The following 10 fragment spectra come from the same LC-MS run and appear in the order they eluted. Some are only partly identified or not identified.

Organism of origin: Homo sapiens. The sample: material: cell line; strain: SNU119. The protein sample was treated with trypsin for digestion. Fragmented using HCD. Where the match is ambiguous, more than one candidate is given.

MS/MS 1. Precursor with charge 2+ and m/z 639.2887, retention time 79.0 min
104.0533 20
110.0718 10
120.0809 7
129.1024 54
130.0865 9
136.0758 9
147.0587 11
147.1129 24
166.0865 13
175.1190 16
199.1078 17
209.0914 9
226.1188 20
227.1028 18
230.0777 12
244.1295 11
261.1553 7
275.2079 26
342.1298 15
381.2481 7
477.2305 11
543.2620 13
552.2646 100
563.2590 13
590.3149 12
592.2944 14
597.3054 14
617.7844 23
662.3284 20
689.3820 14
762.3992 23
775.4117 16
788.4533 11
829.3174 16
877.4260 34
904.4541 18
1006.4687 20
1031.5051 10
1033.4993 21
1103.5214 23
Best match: (carb)-MPEDGLSDDKK
Match probability: 99%
Other candidates: none close
Chemical formula: C51H84N14O22S
Monoisotopic mass: 1276.5605 Da
Identified fragments:
- 104.05: M immonium
- 129.10: y1-H2O
- 130.09: y1-NH3
- 147.06: a1
- 147.11: y1
- 199.11: int(PE-CO)
- 209.09: int(PE-H2O)
- 227.10: int(PE)
- 244.13: int(DK)
- 275.21: y2
- 342.13: int(PED)
- 543.26: y10-H2O^2
- 552.26: y10^2
- 592.29: y5
- 762.40: y7
- 877.43: y8
- 1006.47: y9
- 1103.52: y10

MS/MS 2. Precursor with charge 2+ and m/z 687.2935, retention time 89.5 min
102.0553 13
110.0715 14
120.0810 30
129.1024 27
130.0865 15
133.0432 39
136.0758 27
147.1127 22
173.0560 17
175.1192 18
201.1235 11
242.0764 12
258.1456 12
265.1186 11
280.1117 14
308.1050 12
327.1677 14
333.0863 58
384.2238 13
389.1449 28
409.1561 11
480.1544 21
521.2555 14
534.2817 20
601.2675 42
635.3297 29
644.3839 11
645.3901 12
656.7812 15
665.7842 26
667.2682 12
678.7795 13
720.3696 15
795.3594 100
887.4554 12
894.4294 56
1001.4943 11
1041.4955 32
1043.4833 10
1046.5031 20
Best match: (carb)-EC(cam)FVC(cam)TAC(cam)RK
Match probability: 99%
Other candidates: none close
Chemical formula: C54H88N18O18S3
Monoisotopic mass: 1372.5686 Da
Identified fragments:
- 102.06: E immonium
- 120.08: F immonium
- 129.10: y1-H2O
- 130.09: y1-NH3
- 133.04: C(cam) immonium
- 147.11: y1
- 173.06: b1
- 280.11: int(C(cam)F-CO)
- 308.11: int(C(cam)F)
- 333.09: b2
- 480.15: b3
- 521.26: y8^2
- 534.28: y4
- 601.27: y9^2
- 635.33: y5
- 678.78: p-NH3^2
- 795.36: y6
- 894.43: y7
- 1041.50: y8

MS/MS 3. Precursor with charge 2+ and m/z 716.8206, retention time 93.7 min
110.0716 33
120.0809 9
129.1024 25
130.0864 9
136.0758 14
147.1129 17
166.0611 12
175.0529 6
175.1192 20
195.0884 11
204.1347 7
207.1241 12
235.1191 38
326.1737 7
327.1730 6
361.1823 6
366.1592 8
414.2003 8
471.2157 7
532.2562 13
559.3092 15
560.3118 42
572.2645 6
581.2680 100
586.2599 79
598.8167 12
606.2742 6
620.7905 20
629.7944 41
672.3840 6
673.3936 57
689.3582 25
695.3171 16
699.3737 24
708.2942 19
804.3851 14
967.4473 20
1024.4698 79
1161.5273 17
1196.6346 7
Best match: (carb)-MPHGYDTQVGER
Match probability: 99%
Other candidates: none close
Chemical formula: C59H89N19O21S
Monoisotopic mass: 1431.6201 Da
Identified fragments:
- 110.07: H immonium
- 136.08: Y immonium
- 175.05: b1
- 175.12: y1
- 195.09: int(HG)
- 207.12: int(PH-CO)
- 235.12: int(PH)
- 361.18: y3
- 414.20: int(QVGE)
- 572.26: y10-H2O^2
- 581.27: y10^2
- 620.79: y11-H2O^2
- 629.79: y11^2
- 689.36: y6
- 804.39: y7
- 967.45: y8
- 1024.47: y9
- 1161.53: y10

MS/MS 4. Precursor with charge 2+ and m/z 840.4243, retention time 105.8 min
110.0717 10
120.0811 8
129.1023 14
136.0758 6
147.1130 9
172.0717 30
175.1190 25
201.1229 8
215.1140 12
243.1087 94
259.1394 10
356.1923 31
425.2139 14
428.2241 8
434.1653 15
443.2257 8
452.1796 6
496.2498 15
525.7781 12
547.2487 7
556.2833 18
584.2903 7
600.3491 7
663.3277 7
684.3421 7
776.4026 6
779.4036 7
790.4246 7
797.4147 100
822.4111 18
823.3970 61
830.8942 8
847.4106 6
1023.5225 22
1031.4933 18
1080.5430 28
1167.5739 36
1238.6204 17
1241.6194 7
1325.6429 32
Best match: (ac)-AGAISASGPELQGAGHSK
Match probability: 99%
Other candidates: none close
Chemical formula: C70H114N22O26
Monoisotopic mass: 1678.8275 Da
Identified fragments:
- 110.07: H immonium
- 129.10: y1-H2O
- 147.11: y1
- 201.12: int(IS)
- 428.22: y4
- 556.28: y6
- 584.29: y12^2
- 663.33: y14^2
- 684.34: y7
- 1023.52: y10
- 1080.54: y11
- 1167.57: y12
- 1238.62: y13
- 1325.64: y14

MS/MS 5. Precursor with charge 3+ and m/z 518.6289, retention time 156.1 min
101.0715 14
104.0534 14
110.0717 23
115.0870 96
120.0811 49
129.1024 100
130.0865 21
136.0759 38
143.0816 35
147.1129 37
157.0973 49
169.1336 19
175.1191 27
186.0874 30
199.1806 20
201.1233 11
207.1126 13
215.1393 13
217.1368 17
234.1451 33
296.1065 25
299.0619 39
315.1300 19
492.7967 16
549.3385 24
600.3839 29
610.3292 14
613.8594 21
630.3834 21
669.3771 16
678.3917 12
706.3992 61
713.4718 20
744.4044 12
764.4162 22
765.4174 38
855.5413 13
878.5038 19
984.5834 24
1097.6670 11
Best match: (carb)-VGQEIEVRPGIVSK
Match probability: 99%
Other candidates: none close
Chemical formula: C67H116N20O22
Monoisotopic mass: 1552.8573 Da
Identified fragments:
- 101.07: Q immonium
- 115.09: a1
- 129.10: y1-H2O
- 130.09: y1-NH3
- 143.08: b1
- 147.11: y1
- 215.14: y4-NH3^2
- 234.15: y2
- 315.13: int(GQE)
- 492.80: y9^2
- 549.34: y10^2
- 613.86: y11^2
- 669.38: y12-NH3^2
- 706.40: y13^2
- 855.54: y8
- 984.58: y9
- 1097.67: y10

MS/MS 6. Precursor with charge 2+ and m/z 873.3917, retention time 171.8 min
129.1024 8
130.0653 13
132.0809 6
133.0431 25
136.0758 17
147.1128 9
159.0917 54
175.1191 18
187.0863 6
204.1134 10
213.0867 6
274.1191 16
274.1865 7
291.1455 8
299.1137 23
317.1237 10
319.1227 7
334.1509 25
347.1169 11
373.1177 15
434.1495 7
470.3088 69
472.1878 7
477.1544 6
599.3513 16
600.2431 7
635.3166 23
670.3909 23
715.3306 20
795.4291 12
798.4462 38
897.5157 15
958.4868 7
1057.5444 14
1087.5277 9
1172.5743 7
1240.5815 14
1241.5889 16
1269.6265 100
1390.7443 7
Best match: (carb)-SWC(cam)PDC(cam)VQAEPVVR
Match probability: 99%
Other candidates: none close
Chemical formula: C73H112N22O24S2
Monoisotopic mass: 1744.7661 Da
Identified fragments:
- 133.04: C(cam) immonium
- 159.09: W immonium
- 175.12: y1
- 213.09: int(PD)
- 274.19: y2
- 299.11: b2-H2O
- 317.12: b2
- 319.12: int(WC(cam)-CO)
- 347.12: int(WC(cam))
- 373.12: int(C(cam)PD)
- 470.31: y4
- 472.19: int(PDC(cam)V)
- 477.15: b3
- 599.35: y5
- 600.24: int(PDC(cam)VQ)
- 635.32: y11^2
- 670.39: y6
- 715.33: y12^2
- 798.45: y7
- 897.52: y8
- 1057.54: y9
- 1172.57: y10
- 1269.63: y11

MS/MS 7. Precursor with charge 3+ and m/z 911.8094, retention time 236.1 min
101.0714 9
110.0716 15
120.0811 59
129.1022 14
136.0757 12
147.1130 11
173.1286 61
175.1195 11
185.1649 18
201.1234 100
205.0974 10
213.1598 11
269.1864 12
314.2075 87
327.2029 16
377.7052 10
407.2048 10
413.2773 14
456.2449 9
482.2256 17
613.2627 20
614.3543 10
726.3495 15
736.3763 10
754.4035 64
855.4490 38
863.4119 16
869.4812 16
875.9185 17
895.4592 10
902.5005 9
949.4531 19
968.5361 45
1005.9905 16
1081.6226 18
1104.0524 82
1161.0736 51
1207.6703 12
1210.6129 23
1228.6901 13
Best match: SLLVNPVLFPNREDYIHLMGYDK
Match probability: 99%
Other candidates: none close
Chemical formula: C126H193N31O35S
Monoisotopic mass: 2732.3996 Da
Identified fragments:
- 110.07: H immonium
- 120.08: F immonium
- 129.10: y1-H2O
- 136.08: Y immonium
- 147.11: y1
- 173.13: a2
- 185.16: int(LV-CO)
- 201.12: b2
- 213.16: int(LV)
- 314.21: b3
- 327.20: int(LVN)
- 413.28: b4
- 482.23: y4
- 613.26: y5
- 726.35: y6
- 863.41: y7
- 875.92: y14^2
- 949.45: y15^2
- 1005.99: y16^2
- 1104.05: y18^2
- 1161.07: y19^2
- 1210.61: y20^2

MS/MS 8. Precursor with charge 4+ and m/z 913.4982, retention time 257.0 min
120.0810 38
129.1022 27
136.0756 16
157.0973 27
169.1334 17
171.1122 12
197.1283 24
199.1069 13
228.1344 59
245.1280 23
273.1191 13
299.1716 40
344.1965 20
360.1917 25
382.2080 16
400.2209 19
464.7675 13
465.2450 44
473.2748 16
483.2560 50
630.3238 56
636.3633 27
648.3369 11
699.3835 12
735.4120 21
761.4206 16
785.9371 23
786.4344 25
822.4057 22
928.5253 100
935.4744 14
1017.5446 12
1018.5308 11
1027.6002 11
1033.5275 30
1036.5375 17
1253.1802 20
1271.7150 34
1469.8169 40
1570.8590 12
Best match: (carb)-LAATTFISQGIPVYLFSDITPTPFVPFTVSHLK
Match probability: 90%
Other candidates: none close
Chemical formula: C175H264N38O47
Monoisotopic mass: 3649.9436 Da
Identified fragments:
- 120.08: F immonium
- 129.10: a1
- 136.08: Y immonium
- 157.10: b1
- 169.13: int(PV-CO)
- 171.11: int(GI)
- 197.13: int(PV)
- 199.11: int(TP)
- 228.13: b2
- 245.13: int(PF)
- 273.12: int(SQG)
- 299.17: b3
- 344.20: int(PFV)
- 360.19: int(PVY)
- 382.21: b4-H2O
- 400.22: b4
- 464.77: y8^2
- 473.27: int(IPVY)
- 483.26: b5-H2O
- 630.32: b6-H2O
- 636.36: y11^2
- 648.34: b6
- 735.41: y13^2
- 761.42: b7
- 785.94: y14^2
- 786.43: y14^2 isotope
- 928.53: y8
- 1027.60: y9
- 1033.53: b10
- 1253.18: y22^2
- 1271.72: y11
- 1469.82: y13
- 1570.86: y14

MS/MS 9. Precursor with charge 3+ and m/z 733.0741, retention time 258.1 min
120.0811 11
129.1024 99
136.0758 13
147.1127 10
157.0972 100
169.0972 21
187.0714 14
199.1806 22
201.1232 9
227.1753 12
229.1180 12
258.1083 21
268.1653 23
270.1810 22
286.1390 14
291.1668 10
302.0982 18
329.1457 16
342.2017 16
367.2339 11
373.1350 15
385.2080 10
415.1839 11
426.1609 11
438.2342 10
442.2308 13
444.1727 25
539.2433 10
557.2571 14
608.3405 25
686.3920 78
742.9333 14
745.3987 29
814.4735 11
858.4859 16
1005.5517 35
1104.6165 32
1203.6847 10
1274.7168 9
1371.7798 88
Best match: (carb)-LLDGEAALPAVVFLHGLFGSK
Match probability: 99%
Other candidates: none close
Chemical formula: C103H161N25O28
Monoisotopic mass: 2196.1943 Da
Identified fragments:
- 120.08: F immonium
- 129.10: a1
- 147.11: y1
- 157.10: b1
- 169.10: int(PA)
- 187.07: int(GE)
- 201.12: int(LD-CO)
- 229.12: int(LD)
- 258.11: int(GEA)
- 268.17: int(PAV)
- 270.18: b2
- 286.14: int(LDG)
- 291.17: y3
- 302.10: int(DGE)
- 329.15: int(GEAA)
- 367.23: int(PAVV)
- 373.14: int(DGEA)
- 385.21: b3
- 415.18: int(LDGE)
- 438.23: y4
- 442.23: b4
- 608.34: y6
- 686.39: y13^2
- 742.93: y14^2
- 745.40: y7
- 858.49: y8
- 1005.55: y9
- 1104.62: y10
- 1203.68: y11
- 1274.72: y12
- 1371.78: y13

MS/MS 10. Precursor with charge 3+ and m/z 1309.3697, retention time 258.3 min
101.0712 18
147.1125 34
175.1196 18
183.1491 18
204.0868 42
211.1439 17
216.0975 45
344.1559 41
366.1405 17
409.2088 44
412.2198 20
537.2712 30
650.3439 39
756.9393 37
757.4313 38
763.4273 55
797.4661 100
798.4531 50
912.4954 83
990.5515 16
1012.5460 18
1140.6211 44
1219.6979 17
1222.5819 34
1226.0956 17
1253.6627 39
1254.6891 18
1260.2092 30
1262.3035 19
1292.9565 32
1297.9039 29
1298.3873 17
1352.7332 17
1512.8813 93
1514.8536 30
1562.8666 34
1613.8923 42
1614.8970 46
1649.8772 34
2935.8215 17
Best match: NTTLGNSLQESLDELIQSQQITPQLALQVLLQFDK
Match probability: 60%
Other candidates: none close
Identified fragments:
- 101.07: Q immonium
- 147.11: y1
- 216.10: b2
- 344.16: int(QSQ)
- 409.21: y3
- 412.22: b4-H2O
- 537.27: y4
- 650.34: y5
- 756.94: y13^2
- 763.43: y6
- 798.45: y14-H2O^2
- 990.55: y8
- 1512.88: y13